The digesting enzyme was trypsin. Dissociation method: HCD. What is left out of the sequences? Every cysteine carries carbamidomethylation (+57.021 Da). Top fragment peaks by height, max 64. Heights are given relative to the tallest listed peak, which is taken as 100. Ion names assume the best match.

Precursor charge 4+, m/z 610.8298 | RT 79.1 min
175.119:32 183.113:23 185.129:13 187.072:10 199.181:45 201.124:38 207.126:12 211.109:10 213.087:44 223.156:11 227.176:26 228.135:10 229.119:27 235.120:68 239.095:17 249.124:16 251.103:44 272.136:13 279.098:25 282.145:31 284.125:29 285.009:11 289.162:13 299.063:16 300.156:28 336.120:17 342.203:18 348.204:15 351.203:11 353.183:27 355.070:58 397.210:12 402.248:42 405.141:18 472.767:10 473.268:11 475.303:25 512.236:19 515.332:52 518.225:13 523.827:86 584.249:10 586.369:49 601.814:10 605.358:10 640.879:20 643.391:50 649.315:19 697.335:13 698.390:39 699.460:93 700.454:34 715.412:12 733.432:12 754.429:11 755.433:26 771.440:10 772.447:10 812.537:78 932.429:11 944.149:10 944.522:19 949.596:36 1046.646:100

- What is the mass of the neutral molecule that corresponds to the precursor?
  With 1.00728 as the proton mass, (m/z − 1.00728) × 4 = 2439.290 Da.

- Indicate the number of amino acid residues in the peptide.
  It has 22 residues.

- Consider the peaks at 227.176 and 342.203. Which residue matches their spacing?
  A difference of 115.027 is observed; it matches aspartate (D), residue mass 115.027.

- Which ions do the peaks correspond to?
  175.119: y1+ +R | 289.162: y2+ +N | 402.248: y3+ +I | 515.332: y4+ +L | 586.369: y5+ +A | 699.460: y6+ +L | 812.537: y7+ +I | 949.596: y8+ +H | 475.303: y8++ | 1046.646: y9+ +P | 523.827: y9++ | 605.358: y10++ +Y | 640.879: y11++ +A | 698.390: y12++ +D | 227.176: b2+ +LI | 342.203: b3+ +D | 649.315: b6+ +YGS | 932.429: b9+ +PDA | 272.136: y2-NH3+ | 199.181: a2+ | 185.129: internal-AL | 187.072: internal-DA | 201.124: internal-ID-CO | 207.126: internal-PH-CO | 213.087: internal-PD | 228.135: internal-IN | 229.119: internal-ID | 235.120: internal-PH | 251.103: internal-DY-CO | 279.098: internal-DY | 284.125: internal-PDA | 300.156: internal-DAL | 336.120: internal-DYG | 348.204: internal-PHI | 397.210: internal-PDAL | 512.236: internal-PDALD

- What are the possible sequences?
  LIDYGSPDALDAYPHILALINR - very strong

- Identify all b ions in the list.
  b2, b3, b6 and b9.

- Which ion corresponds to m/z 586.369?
  The peak at m/z 586.369 is y5+: the last 5 residues (ALINR), charge 1+.

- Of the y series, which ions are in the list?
  y1, y2, y3, y4, y5, y6, y7, y8, y9, y10, y11 and y12.